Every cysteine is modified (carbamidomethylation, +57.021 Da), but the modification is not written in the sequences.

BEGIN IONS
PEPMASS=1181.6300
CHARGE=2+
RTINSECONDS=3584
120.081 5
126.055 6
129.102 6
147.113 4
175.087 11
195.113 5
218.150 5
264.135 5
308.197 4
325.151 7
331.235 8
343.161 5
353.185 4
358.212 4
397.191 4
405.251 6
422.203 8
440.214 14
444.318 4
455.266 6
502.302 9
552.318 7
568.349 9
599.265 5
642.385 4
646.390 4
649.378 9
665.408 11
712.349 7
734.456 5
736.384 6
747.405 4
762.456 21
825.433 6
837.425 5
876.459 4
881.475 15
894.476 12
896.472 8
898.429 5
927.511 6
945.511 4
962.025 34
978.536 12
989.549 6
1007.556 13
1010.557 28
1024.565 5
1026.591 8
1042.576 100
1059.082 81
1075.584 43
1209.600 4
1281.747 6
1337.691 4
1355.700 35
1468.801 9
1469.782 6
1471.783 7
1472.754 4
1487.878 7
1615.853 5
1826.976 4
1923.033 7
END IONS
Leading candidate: TGSPPPPLFLPTDPPM(+15.99)AWLLAK
Certainty: 95%
Mods: oxidation on M16
Molecular formula: C113H172N24O29S
Precursor mass error: +0.5 ppm
Cleavages seen: 12 of 21
Organism: Homo sapiens
Order taken from the database: T1-S3, P6-L8, P11-D13, P15-W18
Fragment matches:
mz,ion
120.081,F immonium
129.102,y1-H2O
147.113,y1
195.113,int. PP
218.150,y2
308.197,int. PPL
325.151,b4-H2O
331.235,y3
343.161,b4
358.212,int. PLF
405.251,int. PPPL
422.203,b5-H2O
440.214,b5
444.318,y4
455.266,int. PPLF
502.302,int. PPPPL
552.318,int. PPPLF
568.349,int. PPLFL
599.265,int. PPM(+15.99)AW
712.349,int. PPM(+15.99)AWL
747.405,b8
876.459,b9-H2O
894.476,b9
945.511,y8
962.025,y17++
989.549,b10-H2O
1007.556,b10
1010.557,y18++
1042.576,y9
1059.082,y19++
1337.691,y12-H2O
1355.700,y12
1468.801,y13
1615.853,y14
1923.033,y17

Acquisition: The material is from Homo sapiens. The proteins underwent trypsin digestion. Ion dissociation was performed by HCD.